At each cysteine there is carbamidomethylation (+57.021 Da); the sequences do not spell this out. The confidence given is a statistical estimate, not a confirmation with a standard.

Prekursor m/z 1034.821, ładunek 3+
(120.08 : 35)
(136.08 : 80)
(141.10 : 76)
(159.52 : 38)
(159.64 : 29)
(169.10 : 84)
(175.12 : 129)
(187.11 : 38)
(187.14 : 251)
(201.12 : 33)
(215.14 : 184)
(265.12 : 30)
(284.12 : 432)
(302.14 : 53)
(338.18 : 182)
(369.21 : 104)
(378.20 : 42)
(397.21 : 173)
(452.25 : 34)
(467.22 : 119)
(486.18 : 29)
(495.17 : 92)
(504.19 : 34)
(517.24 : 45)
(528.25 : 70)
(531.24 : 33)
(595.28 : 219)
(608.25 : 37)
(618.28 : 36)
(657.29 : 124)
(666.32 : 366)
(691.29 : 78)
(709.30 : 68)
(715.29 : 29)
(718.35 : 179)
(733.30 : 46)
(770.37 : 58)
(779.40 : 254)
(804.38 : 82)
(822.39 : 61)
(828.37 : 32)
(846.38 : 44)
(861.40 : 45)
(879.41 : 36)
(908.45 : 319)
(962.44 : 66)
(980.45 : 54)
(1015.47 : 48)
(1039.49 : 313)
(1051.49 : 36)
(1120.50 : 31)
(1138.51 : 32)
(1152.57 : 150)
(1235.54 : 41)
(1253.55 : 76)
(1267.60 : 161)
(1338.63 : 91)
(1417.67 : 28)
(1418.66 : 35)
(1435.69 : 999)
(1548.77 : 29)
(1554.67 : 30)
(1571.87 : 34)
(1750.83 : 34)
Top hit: TIYTDDLGTASDVSDIPADLMELAQEYR, very strong, 99%
Modified residues: none
Elemental formula: C133H208N32O51S
Calculated monoisotopic mass: 3101.4387 Da
Bond coverage: 22 of 27
Labelled peaks: Y immonium at 136.08; internal PA-CO at 141.10; internal PA at 169.10; y1 at 175.12; internal VS at 187.11; a2 at 187.14; b2 at 215.14; internal YT at 265.12; internal PAD at 284.12; internal SDV at 302.14; y2 at 338.18; b3 at 378.20; internal DIPA at 397.21; y3 at 467.22; internal YTDD at 495.17; internal PADLM at 528.25; y4 at 595.28; internal PADLME at 657.29; y5 at 666.32; b6-H2O at 691.29; b6 at 709.30; y12++ at 718.35; y6 at 779.40; b7-H2O at 804.38; b7 at 822.39; b8-H2O at 861.40; b8 at 879.41; y7 at 908.45; b9-H2O at 962.44; b9 at 980.45; y8 at 1039.49; b10 at 1051.49; y9 at 1152.57; b12-H2O at 1235.54; b12 at 1253.55; y10 at 1267.60; y11 at 1338.63; y12-H2O at 1417.67; y12-NH3 at 1418.66; y12 at 1435.69; y13 at 1548.77; b15 at 1554.67; y15 at 1750.83

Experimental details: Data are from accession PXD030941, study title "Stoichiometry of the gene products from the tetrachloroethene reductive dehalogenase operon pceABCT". Species of origin: Dehalobacter restrictus. Peptides were produced with trypsin as the protease. Run on Orbitrap Exploris 480, fragmented with HCD.